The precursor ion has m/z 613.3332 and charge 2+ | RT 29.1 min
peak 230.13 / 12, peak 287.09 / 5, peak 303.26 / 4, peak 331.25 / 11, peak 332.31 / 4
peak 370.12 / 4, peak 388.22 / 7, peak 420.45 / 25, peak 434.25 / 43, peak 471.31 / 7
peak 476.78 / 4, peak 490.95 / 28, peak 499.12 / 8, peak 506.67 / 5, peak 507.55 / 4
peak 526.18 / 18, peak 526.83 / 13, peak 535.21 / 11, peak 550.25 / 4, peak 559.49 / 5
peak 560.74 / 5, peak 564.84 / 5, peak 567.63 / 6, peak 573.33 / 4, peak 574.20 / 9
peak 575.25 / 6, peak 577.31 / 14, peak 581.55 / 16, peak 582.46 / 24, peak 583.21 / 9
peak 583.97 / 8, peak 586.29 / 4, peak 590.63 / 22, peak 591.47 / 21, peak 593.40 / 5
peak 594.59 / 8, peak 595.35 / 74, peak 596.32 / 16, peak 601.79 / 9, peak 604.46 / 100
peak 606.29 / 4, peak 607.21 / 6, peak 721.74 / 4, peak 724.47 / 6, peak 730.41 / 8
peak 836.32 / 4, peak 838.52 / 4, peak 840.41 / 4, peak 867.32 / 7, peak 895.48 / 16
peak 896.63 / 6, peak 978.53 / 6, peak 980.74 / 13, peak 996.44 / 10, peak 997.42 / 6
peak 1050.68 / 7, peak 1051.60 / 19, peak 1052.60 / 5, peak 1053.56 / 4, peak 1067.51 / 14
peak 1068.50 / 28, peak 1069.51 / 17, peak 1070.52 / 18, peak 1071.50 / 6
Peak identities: 724.47 y8, 838.52 y10, 895.48 y11, 331.25 b1, 388.22 b2, 559.49 b5, 730.41 b8, 867.32 b9, 434.25 b9²⁺, 980.74 b10, 490.95 b10²⁺, 1051.60 b11, 535.21 y5-H2O, 593.40 y6-NH3, 370.12 b2-H2O, 303.26 a1, 604.46 precursor-H2O²⁺, 896.63 y11 iso1, 1052.60 b11 iso1
Candidate: (tmt)-TGGGGGGGHLAR
How sure: 99%
Formula: C47[13C]4H85N18[15N]O16 | Error: -0.6 ppm | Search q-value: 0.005 | Protein match: Nucleosome-remodeling factor subunit BPTF (BPTF, Q12830) | Residues: 102-113 | Neutral mass: 1224.652 Da | Order not fixed by the main ion series: none

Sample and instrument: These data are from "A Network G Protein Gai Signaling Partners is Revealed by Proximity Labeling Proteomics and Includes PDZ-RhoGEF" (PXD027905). Source organism: Homo sapiens. enzyme=trypsin. The spectra come from Orbitrap Fusion, and fragmentation was by CID. MS2 resolution: low (0.5 m/z tolerance).